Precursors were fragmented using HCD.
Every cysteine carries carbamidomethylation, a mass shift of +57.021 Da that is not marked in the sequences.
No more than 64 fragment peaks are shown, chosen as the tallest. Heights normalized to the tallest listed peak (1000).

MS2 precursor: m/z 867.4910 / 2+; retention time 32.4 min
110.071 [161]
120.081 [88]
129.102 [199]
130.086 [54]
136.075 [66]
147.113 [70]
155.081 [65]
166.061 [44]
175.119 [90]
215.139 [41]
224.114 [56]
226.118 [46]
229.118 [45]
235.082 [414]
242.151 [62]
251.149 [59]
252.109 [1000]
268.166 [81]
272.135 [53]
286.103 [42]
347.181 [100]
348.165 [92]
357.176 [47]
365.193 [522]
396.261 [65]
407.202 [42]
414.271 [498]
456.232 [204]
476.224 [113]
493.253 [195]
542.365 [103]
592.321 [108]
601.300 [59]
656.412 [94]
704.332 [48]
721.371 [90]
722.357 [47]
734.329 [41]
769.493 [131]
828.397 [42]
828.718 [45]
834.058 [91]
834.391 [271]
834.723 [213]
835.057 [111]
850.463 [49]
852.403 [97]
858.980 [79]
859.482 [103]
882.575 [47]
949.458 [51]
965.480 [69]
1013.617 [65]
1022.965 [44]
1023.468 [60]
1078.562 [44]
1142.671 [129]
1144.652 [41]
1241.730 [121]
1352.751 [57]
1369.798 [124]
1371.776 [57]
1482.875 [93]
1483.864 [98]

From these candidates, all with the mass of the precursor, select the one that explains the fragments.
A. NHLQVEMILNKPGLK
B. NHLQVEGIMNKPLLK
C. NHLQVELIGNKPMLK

The answer is A. Counting the matched b and y ions gives 19 for A, 11 for B and 11 for C.

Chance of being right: 99%
Fragment annotation: 252.11 [b(2)] | 365.19 [b(3)] | 414.27 [y(4)] | 235.08 [b(2)-NH3] | 834.39 [b(7)-H2O] | 129.10 [y(1)-H2O] | 493.25 [b(4)] | 110.07 [H immonium] | 769.49 [y(7)] | 1142.67 [y(10)] | 1369.80 [y(12)] | 1241.73 [y(11)] | 476.22 [b(4)-NH3] | 592.32 [b(5)] | 859.48 [p-NH3^2+ isotope] | 542.37 [y(5)] | 347.18 [b(3)-H2O] | 852.40 [b(7)] | 656.41 [y(6)] | 1482.88 [y(13)] | 348.17 [b(3)-NH3] | 721.37 [b(6)] | 268.17 [PGL internal] | 858.98 [p-NH3^2+] | 147.11 [y(1)] | 965.48 [b(8)] | 155.08 [PG internal] | 1013.62 [y(9)] | 396.26 [y(4)-H2O] | 242.15 [LQ internal] | 251.15 [HL internal] | 1352.75 [y(12)-NH3] | 224.11 [a(2)] | 130.09 [y(1)-NH3] | 704.33 [b(6)-NH3] | 357.18 [QVE internal] | 882.58 [y(8)] | 229.12 [VE internal] | 1078.56 [b(9)]